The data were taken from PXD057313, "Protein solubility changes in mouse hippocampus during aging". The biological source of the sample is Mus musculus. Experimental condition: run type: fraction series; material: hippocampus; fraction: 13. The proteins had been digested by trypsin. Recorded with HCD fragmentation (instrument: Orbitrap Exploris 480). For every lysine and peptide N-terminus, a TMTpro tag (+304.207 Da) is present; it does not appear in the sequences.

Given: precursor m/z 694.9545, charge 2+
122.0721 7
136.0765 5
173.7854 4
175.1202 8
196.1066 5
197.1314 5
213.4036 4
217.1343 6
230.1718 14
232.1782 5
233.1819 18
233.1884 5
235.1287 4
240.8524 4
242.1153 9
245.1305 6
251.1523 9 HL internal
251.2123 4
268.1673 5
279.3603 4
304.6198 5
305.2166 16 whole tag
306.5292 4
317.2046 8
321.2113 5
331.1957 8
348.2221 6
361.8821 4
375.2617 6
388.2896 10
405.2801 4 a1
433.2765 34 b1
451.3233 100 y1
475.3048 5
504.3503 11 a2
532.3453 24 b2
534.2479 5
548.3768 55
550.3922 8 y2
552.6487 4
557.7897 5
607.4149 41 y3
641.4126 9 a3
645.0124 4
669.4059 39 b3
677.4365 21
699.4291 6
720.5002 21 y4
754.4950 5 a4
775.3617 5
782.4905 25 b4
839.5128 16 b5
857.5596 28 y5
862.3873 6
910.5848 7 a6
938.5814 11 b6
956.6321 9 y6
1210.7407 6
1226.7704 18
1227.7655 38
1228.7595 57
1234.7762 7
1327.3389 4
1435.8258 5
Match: QVHLGVK - 99%
PTMs: only the fixed ones | Mass error: +10.6 ppm | Bond coverage: 6 of 6 | Species: Mus musculus | Order not shown by the fragments: none